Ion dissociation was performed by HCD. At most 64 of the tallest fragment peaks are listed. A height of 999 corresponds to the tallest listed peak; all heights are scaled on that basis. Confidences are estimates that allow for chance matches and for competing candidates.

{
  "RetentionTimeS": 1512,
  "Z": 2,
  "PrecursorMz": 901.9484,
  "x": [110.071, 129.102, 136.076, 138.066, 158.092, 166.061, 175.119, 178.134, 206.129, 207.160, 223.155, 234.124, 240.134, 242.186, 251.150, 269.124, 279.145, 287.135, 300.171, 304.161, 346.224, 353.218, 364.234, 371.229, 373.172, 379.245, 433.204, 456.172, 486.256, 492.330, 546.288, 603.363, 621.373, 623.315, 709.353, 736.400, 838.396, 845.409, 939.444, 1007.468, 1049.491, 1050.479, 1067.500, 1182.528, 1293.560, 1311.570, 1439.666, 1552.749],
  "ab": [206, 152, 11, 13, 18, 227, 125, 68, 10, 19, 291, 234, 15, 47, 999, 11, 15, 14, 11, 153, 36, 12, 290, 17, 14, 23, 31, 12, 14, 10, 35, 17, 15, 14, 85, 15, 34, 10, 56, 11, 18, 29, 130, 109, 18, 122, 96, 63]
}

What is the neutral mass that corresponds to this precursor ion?
First m/z − 1.00728, then × 2: 1801.882 Da.

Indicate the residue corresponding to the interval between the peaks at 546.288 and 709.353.
The interval measures 163.065 and matches tyrosine (Y), residue mass 163.063.

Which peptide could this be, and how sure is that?
1. LHLKEDQTEYLEER (99%)

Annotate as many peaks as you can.
110.071 (Imm-H), 136.076 (Imm-Y), 158.092 (y1-NH3+), 175.119 (y1+), 223.155 (a2+), 242.186 (int LK), 251.150 (b2+), 287.135 (y2-NH3+), 304.161 (y2+), 346.224 (b3-H2O+), 353.218 (int LKE-H2O), 364.234 (b3+), 371.229 (int LKE), 373.172 (int KED), 379.245 (int HLK), 433.204 (y3+), 486.256 (int LKED), 492.330 (b4+), 546.288 (y4+), 603.363 (b5-H2O+), 621.373 (b5+), 709.353 (y5+), 736.400 (b6+), 838.396 (y6+), 845.409 (y13++), 939.444 (y7+), 1049.491 (y8-H2O+), 1050.479 (y8-NH3+), 1067.500 (y8+), 1182.528 (y9+), 1293.560 (y10-H2O+), 1311.570 (y10+), 1439.666 (y11+), 1552.749 (y12+)